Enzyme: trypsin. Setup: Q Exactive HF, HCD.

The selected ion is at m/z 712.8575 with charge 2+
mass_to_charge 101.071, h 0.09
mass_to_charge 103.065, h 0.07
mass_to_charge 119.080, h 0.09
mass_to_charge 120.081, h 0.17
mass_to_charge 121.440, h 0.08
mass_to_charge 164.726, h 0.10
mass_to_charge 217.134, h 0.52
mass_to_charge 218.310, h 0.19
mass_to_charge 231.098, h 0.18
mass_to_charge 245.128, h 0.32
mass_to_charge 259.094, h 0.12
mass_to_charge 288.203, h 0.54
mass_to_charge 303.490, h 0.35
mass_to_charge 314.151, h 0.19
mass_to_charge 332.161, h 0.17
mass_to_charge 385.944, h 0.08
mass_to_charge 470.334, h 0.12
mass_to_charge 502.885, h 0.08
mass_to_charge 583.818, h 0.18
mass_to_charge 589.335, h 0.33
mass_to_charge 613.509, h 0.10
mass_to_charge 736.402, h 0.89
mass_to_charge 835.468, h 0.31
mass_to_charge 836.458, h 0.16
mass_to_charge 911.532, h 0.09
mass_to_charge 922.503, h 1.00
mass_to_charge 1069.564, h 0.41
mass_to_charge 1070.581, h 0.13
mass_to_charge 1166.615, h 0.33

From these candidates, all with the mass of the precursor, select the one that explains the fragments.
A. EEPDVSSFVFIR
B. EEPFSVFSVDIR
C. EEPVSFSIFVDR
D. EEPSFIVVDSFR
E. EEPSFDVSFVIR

Candidate B. Count the b and y ions that match: 5 for A, 9 for B, 5 for C, 5 for D and 6 for E.

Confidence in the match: 0.99
Labelled peaks: y8 922.503, y6 736.402, y2 288.203, PF-CO internal 217.134, y9 1069.564, y10 1166.615, y5 589.335, PF internal 245.128, y7 835.468, PFS-H2O internal 314.151, a2 231.098, y10++ 583.818, PFS internal 332.161, immonium F 120.081, b2 259.094